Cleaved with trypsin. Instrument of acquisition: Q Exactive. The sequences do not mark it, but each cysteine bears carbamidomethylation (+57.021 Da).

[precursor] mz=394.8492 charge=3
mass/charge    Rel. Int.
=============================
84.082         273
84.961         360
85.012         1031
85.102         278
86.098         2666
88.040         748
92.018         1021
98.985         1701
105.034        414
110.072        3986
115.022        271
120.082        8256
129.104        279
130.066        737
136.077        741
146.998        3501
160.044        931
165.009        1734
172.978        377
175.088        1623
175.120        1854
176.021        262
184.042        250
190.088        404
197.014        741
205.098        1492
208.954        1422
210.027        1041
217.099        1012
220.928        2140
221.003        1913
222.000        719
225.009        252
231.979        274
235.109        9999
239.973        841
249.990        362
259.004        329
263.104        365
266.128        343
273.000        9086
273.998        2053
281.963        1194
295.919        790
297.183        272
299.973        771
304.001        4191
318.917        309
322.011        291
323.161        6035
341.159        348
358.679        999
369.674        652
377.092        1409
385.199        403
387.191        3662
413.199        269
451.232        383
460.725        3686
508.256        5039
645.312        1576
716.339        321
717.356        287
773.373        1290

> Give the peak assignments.
175.120 is y1 +R; 451.232 is y3 +FE; 508.256 is y4 +G; 645.312 is y5 +H; 323.161 is y5^2; 358.679 is y6^2 +A; 773.373 is y7 +G; 387.191 is y7^2; 460.725 is y8^2 +F; 263.104 is b2 +DF; 88.040 is a1; 235.109 is a2; 205.098 is int FG; 266.128 is int GAH; 413.199 is int FGAH; 110.072 is imm H; 120.082 is imm F

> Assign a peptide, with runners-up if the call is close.
DFFGAHGFER
Confidence in the match: confident

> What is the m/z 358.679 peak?
The ion y6^2 accounts for m/z 358.679: the last 6 residues (AHGFER), charge 2+.